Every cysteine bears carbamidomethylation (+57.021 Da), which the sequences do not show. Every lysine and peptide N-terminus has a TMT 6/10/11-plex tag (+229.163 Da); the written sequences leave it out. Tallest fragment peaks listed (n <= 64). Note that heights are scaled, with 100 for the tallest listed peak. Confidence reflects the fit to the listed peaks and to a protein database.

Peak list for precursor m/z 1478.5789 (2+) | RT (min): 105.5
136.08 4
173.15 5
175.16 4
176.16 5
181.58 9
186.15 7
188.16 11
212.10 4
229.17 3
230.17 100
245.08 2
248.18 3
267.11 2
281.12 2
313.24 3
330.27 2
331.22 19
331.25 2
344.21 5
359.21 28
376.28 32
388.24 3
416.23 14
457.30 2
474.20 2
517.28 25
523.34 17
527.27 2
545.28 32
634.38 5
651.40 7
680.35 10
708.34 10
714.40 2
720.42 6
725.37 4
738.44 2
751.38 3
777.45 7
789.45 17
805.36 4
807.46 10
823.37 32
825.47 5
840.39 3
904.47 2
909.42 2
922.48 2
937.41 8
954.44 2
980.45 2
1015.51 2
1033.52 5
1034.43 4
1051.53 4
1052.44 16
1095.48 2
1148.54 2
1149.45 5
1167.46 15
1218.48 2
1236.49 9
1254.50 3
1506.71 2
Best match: EGEYDNDDS(ph)PNFDEDS(ph)SQFK
ID confidence: moderate, 70%
Next best: EGEYDNDDS(ph)PNFDEDSS(ph)QFK [very weak, 25%]
The fragments leave the site open.
Source protein: Uncharacterized protein (PF3D7_0308300, O77324); Observed mass: 2955.143 Da
Annotation under the best match: [(136.08, "immonium Y"), (212.10, "int PN"), (230.17, "intact tag"), (245.08, "int DE"), (331.22, "a1+"), (359.21, "b1+"), (376.28, "y1+"), (388.24, "a2+"), (416.23, "b2+"), (474.20, "int PNFD"), (517.28, "a3+"), (523.34, "y2+"), (527.27, "b3-H2O+"), (545.28, "b3+"), (634.38, "y3-NH3+"), (651.40, "y3+"), (680.35, "a4+"), (708.34, "b4+"), (720.42, "y4-H2O+"), (738.44, "y4+"), (805.36, "b5-H2O+"), (807.46, "y5-H3PO4+"), (823.37, "b5+"), (909.42, "a6+"), (922.48, "y6-H3PO4+"), (937.41, "b6+"), (1034.43, "b7-H2O+"), (1051.53, "y7-H3PO4+"), (1052.44, "b7+"), (1149.45, "b8-H2O+"), (1167.46, "b8+"), (1236.49, "b9-H3PO4+")]

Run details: In terms of species, the sample is from Plasmodium falciparum 3D7. Recorded for this sample: strain: 3D7 DiCre PP7-HA:loxP; material: schizonts (saponin-lysed parasite pellet); medium: RPMI 1640 with Albumax II in human erythrocytes; extract: SMOAC phosphopeptide enrichment, basic reversed-phase fractionation; tmt channels: vehicle (DMSO) vs rapamycin-induced PP7 disruption, 5 each; fraction: fraction 4. Proteolysis was carried out with trypsin. The spectra come from Orbitrap Eclipse, and fragmentation was by HCD.